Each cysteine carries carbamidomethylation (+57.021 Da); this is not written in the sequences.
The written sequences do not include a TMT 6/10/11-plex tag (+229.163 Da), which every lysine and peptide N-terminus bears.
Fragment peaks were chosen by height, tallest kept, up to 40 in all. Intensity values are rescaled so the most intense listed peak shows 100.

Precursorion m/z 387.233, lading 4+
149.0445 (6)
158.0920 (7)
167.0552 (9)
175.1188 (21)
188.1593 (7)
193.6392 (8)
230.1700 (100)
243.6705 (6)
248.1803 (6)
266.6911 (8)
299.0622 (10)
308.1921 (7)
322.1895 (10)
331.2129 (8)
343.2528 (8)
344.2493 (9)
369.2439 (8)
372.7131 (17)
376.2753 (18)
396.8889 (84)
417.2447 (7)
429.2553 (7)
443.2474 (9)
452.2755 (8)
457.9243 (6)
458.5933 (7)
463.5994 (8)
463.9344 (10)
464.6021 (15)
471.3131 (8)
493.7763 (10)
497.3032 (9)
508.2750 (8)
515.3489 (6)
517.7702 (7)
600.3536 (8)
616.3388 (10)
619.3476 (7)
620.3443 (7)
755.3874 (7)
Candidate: RQEELERK, 98%
Mods: only the fixed ones; Elemental formula: C60[13C]8H118N18[15N]2O20; Calculated monoisotopic mass: 1544.9040 Da; Bonds covered: 5 of 7; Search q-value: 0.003; Observed mass: 1544.903 Da; Order not fixed by the main ion series: Q2-E3, E4-L5
Peak labels: 193.6392 b1++, 230.1700 intact tag, 266.6911 y2++, 322.1895 b3++, 331.2129 y3++, 376.2753 y1+, 452.2755 y5++, 497.3032 b2-NH3+, 515.3489 y2-NH3+, 755.3874 b4-NH3+

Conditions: Biological source: Homo sapiens. Experimental condition: material: lung tissue; clinical group: never-smoker lung adenocarcinoma without EGFR or ALK alteration; extract: tryptic peptides, high-pH reversed-phase fraction, global proteome; fraction: 3. Proteins were proteolysed with trypsin. The measurements used Q Exactive as the mass spectrometer and HCD for fragmentation.